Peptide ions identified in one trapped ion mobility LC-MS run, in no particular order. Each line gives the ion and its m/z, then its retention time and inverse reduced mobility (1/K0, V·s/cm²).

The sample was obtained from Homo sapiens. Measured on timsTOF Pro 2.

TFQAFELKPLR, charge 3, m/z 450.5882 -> 1/K0 0.825, RT 66.3 min
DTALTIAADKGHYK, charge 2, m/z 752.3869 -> 1/K0 1.084, RT 39.9 min
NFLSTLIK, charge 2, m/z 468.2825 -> 1/K0 0.847, RT 76.1 min
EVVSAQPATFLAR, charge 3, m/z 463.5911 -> 1/K0 0.845, RT 63.8 min
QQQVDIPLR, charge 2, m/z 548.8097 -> 1/K0 0.911, RT 53.4 min
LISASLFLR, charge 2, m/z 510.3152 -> 1/K0 0.878, RT 77.5 min
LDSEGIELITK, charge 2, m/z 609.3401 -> 1/K0 0.939, RT 65.2 min
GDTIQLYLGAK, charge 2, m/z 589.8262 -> 1/K0 0.919, RT 65.2 min
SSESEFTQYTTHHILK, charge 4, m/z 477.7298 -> 1/K0 0.763, RT 53.4 min
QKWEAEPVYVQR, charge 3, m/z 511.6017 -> 1/K0 0.860, RT 47.2 min
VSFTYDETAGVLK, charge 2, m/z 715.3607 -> 1/K0 1.025, RT 67.6 min
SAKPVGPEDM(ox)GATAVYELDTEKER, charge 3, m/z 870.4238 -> 1/K0 1.146, RT 53.8 min
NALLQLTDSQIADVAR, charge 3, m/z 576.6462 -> 1/K0 0.895, RT 81.2 min
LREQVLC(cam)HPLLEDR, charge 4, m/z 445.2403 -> 1/K0 0.832, RT 52.2 min
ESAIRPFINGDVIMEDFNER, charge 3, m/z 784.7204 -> 1/K0 0.952, RT 85.6 min
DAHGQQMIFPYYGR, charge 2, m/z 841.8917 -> 1/K0 1.089, RT 64.6 min
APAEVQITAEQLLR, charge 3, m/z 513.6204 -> 1/K0 0.819, RT 75.7 min
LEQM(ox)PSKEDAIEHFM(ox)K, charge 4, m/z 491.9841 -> 1/K0 0.831, RT 41.1 min
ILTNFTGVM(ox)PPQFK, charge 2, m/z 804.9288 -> 1/K0 1.078, RT 76.7 min
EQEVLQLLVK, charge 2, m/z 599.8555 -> 1/K0 0.962, RT 76.1 min
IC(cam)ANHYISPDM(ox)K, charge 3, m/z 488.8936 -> 1/K0 0.805, RT 35.6 min
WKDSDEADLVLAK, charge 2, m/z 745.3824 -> 1/K0 1.052, RT 56.9 min
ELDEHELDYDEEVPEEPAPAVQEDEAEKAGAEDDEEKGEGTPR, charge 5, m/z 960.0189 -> 1/K0 1.154, RT 63.1 min
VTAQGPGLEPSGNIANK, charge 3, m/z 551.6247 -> 1/K0 0.834, RT 47.7 min
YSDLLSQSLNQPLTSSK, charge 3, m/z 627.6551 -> 1/K0 0.844, RT 72.0 min
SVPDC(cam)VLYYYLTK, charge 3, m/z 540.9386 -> 1/K0 0.831, RT 85.7 min
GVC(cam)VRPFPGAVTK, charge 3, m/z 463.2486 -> 1/K0 0.791, RT 49.8 min
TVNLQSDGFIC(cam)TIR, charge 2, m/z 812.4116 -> 1/K0 1.065, RT 72.0 min
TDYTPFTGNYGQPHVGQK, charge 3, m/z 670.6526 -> 1/K0 0.922, RT 56.2 min
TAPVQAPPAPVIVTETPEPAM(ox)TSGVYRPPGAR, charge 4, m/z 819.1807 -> 1/K0 1.112, RT 72.4 min